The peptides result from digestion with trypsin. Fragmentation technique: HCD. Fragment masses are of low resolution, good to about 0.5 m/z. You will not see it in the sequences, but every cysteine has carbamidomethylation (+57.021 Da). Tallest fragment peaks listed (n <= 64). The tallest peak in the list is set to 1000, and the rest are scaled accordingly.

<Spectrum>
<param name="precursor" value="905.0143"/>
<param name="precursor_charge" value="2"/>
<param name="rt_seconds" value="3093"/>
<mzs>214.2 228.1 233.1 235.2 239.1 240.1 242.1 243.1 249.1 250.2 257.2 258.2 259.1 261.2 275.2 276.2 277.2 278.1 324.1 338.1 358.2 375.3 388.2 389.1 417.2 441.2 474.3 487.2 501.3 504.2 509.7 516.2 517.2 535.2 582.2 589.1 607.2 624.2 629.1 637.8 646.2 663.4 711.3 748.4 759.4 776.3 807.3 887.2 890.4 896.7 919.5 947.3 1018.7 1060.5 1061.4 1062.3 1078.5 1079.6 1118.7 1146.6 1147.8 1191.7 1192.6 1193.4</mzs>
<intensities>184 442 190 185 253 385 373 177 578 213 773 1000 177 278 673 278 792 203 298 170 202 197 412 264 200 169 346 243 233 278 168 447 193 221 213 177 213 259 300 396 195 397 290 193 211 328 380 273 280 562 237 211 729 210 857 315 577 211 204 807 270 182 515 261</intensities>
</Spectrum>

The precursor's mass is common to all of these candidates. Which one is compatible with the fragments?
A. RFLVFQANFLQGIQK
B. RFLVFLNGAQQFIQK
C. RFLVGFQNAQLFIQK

Choice B, RFLVFLNGAQQFIQK.

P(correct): 0.99
Labelled peaks:
257.2,y2-18
275.2,y2
388.2,y3
417.2,b3
474.3,b8(2+)
516.2,b4
517.2,b4 M+1
535.2,y4
663.4,y5 or b5
759.4,b6-17
776.3,b6
890.4,b7
919.5,y8
1146.6,y10
1147.8,y10 M+1